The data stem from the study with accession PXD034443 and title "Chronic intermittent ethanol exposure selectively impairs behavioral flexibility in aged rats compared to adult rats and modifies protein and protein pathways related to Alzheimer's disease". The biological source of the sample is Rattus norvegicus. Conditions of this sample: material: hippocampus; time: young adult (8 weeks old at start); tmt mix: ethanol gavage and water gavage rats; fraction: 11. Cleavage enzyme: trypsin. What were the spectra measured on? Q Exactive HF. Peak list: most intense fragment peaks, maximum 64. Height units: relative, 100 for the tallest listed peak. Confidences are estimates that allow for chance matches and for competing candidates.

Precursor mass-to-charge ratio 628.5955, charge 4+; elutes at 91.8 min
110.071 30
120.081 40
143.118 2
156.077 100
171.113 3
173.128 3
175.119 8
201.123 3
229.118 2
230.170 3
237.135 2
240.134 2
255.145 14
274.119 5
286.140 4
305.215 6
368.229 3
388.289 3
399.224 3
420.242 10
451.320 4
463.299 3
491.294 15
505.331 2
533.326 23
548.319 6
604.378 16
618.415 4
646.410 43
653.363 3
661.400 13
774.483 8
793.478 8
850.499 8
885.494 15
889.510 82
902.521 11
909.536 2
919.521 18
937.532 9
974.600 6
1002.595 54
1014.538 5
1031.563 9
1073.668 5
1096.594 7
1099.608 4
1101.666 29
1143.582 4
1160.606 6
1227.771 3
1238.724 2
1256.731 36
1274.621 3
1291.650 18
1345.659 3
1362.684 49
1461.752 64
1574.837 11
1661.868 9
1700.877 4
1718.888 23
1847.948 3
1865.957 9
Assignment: [+304.2071]-DLLFGSIVAMEEPTRPIYR
Match confidence: confident
Modifications: a TMTpro tag on the N-terminus
Molecular formula: C108[13C]7H184N26[15N]2O32S
Theoretical neutral mass: 2510.3528 Da
Precursor mass error: +0.0 ppm
Bonds covered: 14 of 18
Order taken from the database: P13-R15, P16-Y18
Peak annotations:
mz,ion
120.081,immonium F
143.118,int. VA-CO
171.113,int. VA
173.128,int. SI-CO
175.119,y1+
201.123,int. SI
305.215,cleaved tag
420.242,b1+
505.331,a2+
533.326,b2+
548.319,y4+
618.415,a3+
646.410,b3+
793.478,b4+
850.499,b5+
885.494,y7-NH3+
902.521,y7+
909.536,a6+
919.521,b6-H2O+
937.532,b6+
1014.538,y8-NH3+
1031.563,y8+
1143.582,y9-NH3+
1160.606,y9+
1274.621,y10-NH3+
1291.650,y10+
1345.659,y11-NH3+
1362.684,y11+
1461.752,y12+
1574.837,y13+
1661.868,y14+
1700.877,y15-H2O+
1718.888,y15+
1847.948,y16-H2O+
1865.957,y16+